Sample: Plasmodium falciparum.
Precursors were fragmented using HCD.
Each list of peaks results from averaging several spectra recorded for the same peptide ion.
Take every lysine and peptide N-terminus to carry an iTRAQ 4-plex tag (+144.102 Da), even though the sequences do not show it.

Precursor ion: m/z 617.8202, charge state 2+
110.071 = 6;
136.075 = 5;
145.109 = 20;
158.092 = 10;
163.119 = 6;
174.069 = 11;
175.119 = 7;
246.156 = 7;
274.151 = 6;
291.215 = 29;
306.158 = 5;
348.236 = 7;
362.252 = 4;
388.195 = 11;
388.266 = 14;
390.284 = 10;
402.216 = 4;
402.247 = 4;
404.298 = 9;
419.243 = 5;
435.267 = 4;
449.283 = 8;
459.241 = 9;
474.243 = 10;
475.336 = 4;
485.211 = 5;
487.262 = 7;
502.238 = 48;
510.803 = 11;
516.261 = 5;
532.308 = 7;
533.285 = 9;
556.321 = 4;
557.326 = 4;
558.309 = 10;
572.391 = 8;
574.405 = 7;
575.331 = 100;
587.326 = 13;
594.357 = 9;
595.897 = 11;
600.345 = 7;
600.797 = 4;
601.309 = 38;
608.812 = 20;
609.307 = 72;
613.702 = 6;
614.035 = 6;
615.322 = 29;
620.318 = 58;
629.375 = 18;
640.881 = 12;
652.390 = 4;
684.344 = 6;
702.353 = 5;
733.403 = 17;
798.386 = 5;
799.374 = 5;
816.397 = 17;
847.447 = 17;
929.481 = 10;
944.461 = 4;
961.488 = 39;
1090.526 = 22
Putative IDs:
* ENNISNLMR: secure, 99%
Modifications: only the fixed ones
Formula: C47[13C]3H87N16[15N]O17S
Calculated monoisotopic mass: 1233.6258 Da
Cleavages seen: 8 of 8
Identified fragments: 145.109 = cleaved tag | 158.092 = y1-NH3 | 175.119 = y1 | 246.156 = a1 | 274.151 = b1 | 306.158 = y2 | 388.195 = b2 | 402.216 = y3-NH3 | 419.243 = y3 | 474.243 = a3 | 485.211 = b3-NH3 | 502.238 = b3 | 516.261 = y4-NH3 | 533.285 = y4 | 587.326 = a4 | 608.812 = p-H2O++ | 609.307 = p-NH3++ | 615.322 = b4 | 620.318 = y5 | 684.344 = b5-H2O | 702.353 = b5 | 733.403 = y6 | 798.386 = b6-H2O | 799.374 = b6-NH3 | 816.397 = b6 | 847.447 = y7 | 929.481 = b7 | 944.461 = y8-NH3 | 961.488 = y8